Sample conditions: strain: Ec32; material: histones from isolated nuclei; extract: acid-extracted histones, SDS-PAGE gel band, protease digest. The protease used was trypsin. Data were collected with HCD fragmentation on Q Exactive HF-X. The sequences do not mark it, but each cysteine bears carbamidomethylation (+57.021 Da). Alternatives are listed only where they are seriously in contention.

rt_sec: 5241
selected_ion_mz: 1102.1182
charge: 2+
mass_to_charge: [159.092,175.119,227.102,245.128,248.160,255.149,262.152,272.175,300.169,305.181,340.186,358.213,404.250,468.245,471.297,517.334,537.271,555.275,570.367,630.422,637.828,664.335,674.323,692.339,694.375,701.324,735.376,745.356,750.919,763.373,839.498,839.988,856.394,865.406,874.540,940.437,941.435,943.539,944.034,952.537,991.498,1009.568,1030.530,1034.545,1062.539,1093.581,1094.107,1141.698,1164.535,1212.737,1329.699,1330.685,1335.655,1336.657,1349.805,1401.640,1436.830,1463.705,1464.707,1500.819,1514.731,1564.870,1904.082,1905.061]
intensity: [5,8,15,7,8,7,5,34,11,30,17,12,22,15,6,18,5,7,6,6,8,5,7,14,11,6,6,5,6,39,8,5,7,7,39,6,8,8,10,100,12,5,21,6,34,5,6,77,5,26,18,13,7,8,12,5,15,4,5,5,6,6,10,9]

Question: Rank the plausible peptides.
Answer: WIPELQSHAPGIPFILVGTK [99%]

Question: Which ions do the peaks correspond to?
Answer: 159.092 (Imm-W), 227.102 (int(PE)), 245.128 (int(PF)), 248.160 (y(2)), 272.175 (a(2)), 300.169 (b(2)), 305.181 (y(3)), 340.186 (int(IPE)), 358.213 (int(IPF)), 404.250 (y(4)), 468.245 (int(PELQ)), 471.297 (int(IPFI)), 517.334 (y(5)), 555.275 (int(PELQS)), 570.367 (int(PFILV)), 630.422 (y(6)), 692.339 (int(PELQSH)), 839.498 (y(16)^2+), 874.540 (y(8)), 943.539 (y(18)-H2O^2+), 944.034 (y(18)-NH3^2+), 952.537 (y(18)^2+), 991.498 (b(8)), 1034.545 (a(9)), 1062.539 (b(9)), 1141.698 (y(11)), 1212.737 (y(12)), 1329.699 (b(12)), 1349.805 (y(13)), 1436.830 (y(14)), 1564.870 (y(15)), 1904.082 (y(18))

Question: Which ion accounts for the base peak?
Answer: The peak at m/z 952.537 comes from y(18)^2+, that is, the last 18 residues (PELQSHAPGIPFILVGTK), charge 2+.

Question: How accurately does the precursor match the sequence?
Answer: That is an error of +0.8 ppm, since the calculated m/z is 1102.1173.